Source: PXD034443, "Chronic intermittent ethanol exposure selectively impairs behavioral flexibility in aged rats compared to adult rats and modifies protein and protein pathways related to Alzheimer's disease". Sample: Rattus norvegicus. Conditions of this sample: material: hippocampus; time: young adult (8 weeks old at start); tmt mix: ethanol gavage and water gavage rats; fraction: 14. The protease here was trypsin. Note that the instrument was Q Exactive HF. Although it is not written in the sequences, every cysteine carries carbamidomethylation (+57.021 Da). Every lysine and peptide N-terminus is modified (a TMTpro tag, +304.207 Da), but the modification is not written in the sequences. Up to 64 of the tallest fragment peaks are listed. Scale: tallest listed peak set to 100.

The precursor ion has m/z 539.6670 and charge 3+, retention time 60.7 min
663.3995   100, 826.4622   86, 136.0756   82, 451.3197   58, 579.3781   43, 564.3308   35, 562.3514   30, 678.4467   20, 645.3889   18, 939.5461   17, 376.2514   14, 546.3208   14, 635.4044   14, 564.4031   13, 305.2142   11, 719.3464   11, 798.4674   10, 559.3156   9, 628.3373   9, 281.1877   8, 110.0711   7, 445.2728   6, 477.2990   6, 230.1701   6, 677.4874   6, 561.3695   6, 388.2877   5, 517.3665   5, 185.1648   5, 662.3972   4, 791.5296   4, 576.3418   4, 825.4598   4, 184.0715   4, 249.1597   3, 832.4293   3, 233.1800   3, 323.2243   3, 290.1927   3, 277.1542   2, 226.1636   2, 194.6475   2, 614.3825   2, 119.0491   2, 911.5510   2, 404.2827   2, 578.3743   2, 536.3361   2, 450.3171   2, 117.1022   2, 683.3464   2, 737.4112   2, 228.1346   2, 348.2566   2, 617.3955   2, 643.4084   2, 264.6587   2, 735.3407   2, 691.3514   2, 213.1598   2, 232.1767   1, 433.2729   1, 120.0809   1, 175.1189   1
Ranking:
- ATSVYLVQK | 0.99
Modifications: only the fixed ones
Formula: C62[13C]14H127N13[15N]4O20
Calculated mass: 1615.9794 Da
Explained intensity: 81%
Cleavages seen: 8 of 8
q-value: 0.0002
Protein: DIS3-like exonuclease 2 (Dis3l2, A0A0G2K6W6)
Measured neutral mass: 1615.979 Da
Residues the ladder does not order: none
Fragment matches: 136.08 imm(Y), 185.16 int LV-CO, 213.16 int LV, 226.16 y(1)(2+), 228.13 int VQ, 249.16 int YL-CO, 277.15 int YL, 290.19 y(2)(2+), 305.21 intact tag, 348.26 a(1), 376.25 b(1), 451.32 y(1), 477.30 b(2), 536.34 a(3), 546.32 b(3)-H2O, 561.37 y(2)-H2O, 562.35 y(2)-NH3, 564.33 b(3), 579.38 y(2), 635.40 a(4), 645.39 b(4)-H2O, 663.40 b(4), 678.45 y(3), 791.53 y(4), 798.47 a(5), 826.46 b(5), 911.55 a(6), 939.55 b(6)